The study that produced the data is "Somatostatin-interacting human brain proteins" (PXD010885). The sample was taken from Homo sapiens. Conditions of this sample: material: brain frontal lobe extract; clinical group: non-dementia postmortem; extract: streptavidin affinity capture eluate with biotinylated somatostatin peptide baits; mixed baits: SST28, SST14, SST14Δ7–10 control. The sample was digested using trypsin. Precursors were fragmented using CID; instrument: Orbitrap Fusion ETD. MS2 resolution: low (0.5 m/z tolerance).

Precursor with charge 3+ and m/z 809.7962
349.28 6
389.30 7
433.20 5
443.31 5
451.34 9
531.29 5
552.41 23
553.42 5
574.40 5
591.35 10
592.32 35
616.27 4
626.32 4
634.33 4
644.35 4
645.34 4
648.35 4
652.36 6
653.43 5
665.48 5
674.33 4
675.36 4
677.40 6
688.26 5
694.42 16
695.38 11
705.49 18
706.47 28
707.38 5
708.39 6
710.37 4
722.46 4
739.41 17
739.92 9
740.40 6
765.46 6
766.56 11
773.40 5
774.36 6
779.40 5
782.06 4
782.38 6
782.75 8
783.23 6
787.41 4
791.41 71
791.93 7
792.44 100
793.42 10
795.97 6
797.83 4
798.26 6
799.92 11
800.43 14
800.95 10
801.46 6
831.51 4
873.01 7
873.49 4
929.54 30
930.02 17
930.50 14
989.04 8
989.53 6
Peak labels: {"929.54": "b16-H2O^2", "552.41": "y2", "739.41": "b12^2", "766.56": "y4", "451.34": "y1", "989.04": "b17^2", "553.42": "y2+i", "665.48": "y3", "782.06": "y12^2"}
Candidate sequences:
* (itraq8)-ISVM(ox)GGEQAANVLATITK(itraq8) 90%
Molecular formula: C91[13C]14H183N27[15N]2O33S
Calculated monoisotopic mass: 2426.3664 Da
Precursor error: +0.1 ppm
Share of listed intensity explained: 16%
Bond coverage: 6 of 17
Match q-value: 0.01
From protein: Methylcrotonoyl-CoA carboxylase beta chain, mitochondrial (MCCC2, Q9HCC0)
Protein positions: 470-487
Organism: Homo sapiens
Measured neutral mass: 2426.367 Da
Order taken from the database: I1-G6, E7-V12, L13-A14